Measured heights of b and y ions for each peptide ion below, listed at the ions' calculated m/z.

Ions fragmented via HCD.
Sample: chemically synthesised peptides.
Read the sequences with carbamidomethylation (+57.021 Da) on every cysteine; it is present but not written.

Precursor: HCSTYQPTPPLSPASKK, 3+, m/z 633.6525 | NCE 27
147.113/2 = y1
298.097/4 = b2
325.124/4 = b5^2+
389.153/13 = b6^2+
414.253/3 = y8^2+
437.679/5 = b7^2+
462.779/100 = y9^2+
486.177/8 = b4
488.203/17 = b8^2+
530.330/3 = y5
561.830/8 = y11^2+
617.362/4 = y6
649.240/18 = b5
730.446/2 = y7
777.298/64 = b6
801.430/2 = y15^2+
827.499/19 = y8
881.446/2 = y16^2+
924.551/89 = y9
975.399/22 = b8
1025.599/4 = y10
1122.652/12 = y11

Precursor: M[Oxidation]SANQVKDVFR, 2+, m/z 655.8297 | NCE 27
175.119/40 = y1
235.075/63 = b2
306.112/36 = b3
322.187/34 = y2
420.155/19 = b4
421.256/87 = y3
446.256/7 = y7^2+
503.277/33 = y8^2+
536.283/66 = y4
538.796/67 = y9^2+
548.213/26 = b5
582.312/30 = y10^2+
664.378/100 = y5
763.446/71 = y6
775.377/5 = b7
890.404/37 = b8
891.505/32 = y7
989.472/14 = b9
1005.548/66 = y8
1076.585/29 = y9
1163.617/12 = y10

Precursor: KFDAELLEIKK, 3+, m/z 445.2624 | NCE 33
147.113/24 = y1
194.650/3 = y3^2+
275.208/62 = y2
276.171/5 = b2
315.713/20 = y5^2+
372.255/6 = y6^2+
388.292/52 = y3
391.198/15 = b3
462.235/32 = b4
472.295/3 = y8^2+
517.334/100 = y4
529.808/5 = y9^2+
591.277/80 = b5
603.342/6 = y10^2+
630.419/71 = y5
704.361/56 = b6
743.503/17 = y6
817.445/6 = b7
872.545/5 = y7
943.582/6 = y8
946.488/2 = b8
1058.609/3 = y9

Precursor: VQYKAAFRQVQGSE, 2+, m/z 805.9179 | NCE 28
228.134/100 = b2
391.198/27 = b3
420.173/27 = y4
590.330/18 = b5
610.823/27 = y11^2+
660.365/36 = b11^2+
661.367/18 = b6
692.354/45 = y12^2+
732.391/18 = b13^2+
756.384/9 = y13^2+
803.401/18 = y7
950.469/27 = y8
1021.506/55 = y9
1092.543/82 = y10
1191.663/27 = b10
1220.638/36 = y11
1383.702/36 = y12

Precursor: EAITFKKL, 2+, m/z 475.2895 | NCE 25
132.102/52 = y1
201.087/89 = b2
260.197/37 = y2
314.171/26 = b3
318.708/19 = y5^2+
375.250/63 = y6^2+
388.292/26 = y3
409.742/41 = b7^2+
410.768/41 = y7^2+
415.219/7 = b4
535.360/37 = y4
636.408/100 = y5
749.492/44 = y6
818.477/22 = b7